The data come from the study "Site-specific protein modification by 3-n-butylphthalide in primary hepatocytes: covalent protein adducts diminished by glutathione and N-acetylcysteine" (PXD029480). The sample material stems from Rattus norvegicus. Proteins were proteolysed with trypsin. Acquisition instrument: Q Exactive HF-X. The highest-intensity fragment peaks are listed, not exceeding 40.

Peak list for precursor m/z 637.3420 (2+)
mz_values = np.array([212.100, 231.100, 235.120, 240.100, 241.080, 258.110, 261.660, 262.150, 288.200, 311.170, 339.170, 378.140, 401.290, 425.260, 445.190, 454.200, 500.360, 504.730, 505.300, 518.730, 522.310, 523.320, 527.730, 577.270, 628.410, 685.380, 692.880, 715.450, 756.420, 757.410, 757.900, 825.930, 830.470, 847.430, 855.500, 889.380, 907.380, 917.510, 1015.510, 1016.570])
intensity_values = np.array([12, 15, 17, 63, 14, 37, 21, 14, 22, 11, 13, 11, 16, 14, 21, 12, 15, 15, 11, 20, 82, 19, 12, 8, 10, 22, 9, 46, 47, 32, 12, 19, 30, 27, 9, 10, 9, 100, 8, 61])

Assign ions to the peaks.
240.100 b2-18; 241.080 b2-17; 258.110 b2; 288.200 y2; 339.170 b3-18; 401.290 y3; 500.360 y4; 628.410 y5; 715.450 y6; 830.470 y7; 917.510 y8; 1016.570 y9

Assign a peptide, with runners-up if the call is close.
1) EQVSDSQVLIR, probability 99%